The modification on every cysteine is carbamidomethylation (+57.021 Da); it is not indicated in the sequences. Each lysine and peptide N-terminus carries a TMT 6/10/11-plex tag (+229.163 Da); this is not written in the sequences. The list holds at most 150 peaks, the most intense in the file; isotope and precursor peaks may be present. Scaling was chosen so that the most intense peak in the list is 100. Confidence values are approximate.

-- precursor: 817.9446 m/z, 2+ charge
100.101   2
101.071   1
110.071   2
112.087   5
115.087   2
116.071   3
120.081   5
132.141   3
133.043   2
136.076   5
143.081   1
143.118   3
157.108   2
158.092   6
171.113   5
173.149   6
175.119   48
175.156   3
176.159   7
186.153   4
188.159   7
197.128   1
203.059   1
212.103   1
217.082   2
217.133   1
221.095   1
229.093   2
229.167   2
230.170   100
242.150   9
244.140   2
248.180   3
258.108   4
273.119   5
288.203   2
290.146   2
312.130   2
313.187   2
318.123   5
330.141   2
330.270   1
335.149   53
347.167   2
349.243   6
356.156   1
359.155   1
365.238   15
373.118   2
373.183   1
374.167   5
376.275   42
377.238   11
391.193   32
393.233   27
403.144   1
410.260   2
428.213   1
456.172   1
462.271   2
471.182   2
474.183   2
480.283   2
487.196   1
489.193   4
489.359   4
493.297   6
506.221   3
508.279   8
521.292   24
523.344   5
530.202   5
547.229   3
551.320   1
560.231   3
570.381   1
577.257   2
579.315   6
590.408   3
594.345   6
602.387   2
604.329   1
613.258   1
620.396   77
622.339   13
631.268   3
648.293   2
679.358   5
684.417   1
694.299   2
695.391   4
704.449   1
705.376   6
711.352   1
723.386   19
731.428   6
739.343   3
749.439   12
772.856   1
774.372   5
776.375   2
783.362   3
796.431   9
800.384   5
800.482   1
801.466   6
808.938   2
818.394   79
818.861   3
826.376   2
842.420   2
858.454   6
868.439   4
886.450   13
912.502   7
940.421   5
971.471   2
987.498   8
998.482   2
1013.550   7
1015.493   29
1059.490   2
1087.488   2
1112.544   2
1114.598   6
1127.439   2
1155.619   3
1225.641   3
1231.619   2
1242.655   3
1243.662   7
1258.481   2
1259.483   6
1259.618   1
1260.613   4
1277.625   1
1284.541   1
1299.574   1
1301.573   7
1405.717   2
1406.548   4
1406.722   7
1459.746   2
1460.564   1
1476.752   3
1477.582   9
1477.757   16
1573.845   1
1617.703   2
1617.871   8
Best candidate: YQTTYEPFK
Match probability: 99%
Runners-up: -
Precursor mass error: -0.7 ppm; Explained intensity: 45%; Cleavages seen: 8 of 8; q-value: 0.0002; Order not fixed by the main ion series: none
Ions assigned:
| m/z | ion |
|---|---|
| 376.28 | y1 +K |
| 523.34 | y2 +F |
| 620.40 | y3 +P |
| 749.44 | y4 +E |
| 912.50 | y5 +Y |
| 1013.55 | y6 +T |
| 1114.60 | y7 +T |
| 1242.66 | y8 +Q |
| 393.23 | b1 +Y |
| 521.29 | b2 +Q |
| 622.34 | b3 +T |
| 723.39 | b4 +T |
| 886.45 | b5 +Y |
| 1015.49 | b6 +E |
| 1112.54 | b7 +P |
| 1259.62 | b8 +F |
| 602.39 | y3-H2O |
| 731.43 | y4-H2O |
| 604.33 | b3-H2O |
| 705.38 | b4-H2O |
| 868.44 | b5-H2O |
| 365.24 | a1 |
| 493.30 | a2 |
| 594.35 | a3 |
| 695.39 | a4 |
| 858.45 | a5 |
| 987.50 | a6 |
| 1231.62 | a8 |
| 808.94 | precursor-H2O 2+ |
| 101.07 | Imm-Q |
| 120.08 | Imm-F |
| 136.08 | Imm-Y |
| 230.17 | cleaved tag |

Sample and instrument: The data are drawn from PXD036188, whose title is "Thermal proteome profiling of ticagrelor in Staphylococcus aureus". The sample was prepared from Staphylococcus aureus. The sample: tmt mix: ticagrelor doses and temperatures (2D thermal proteome profiling). Proteolysis: trypsin. These spectra were measured on Q Exactive.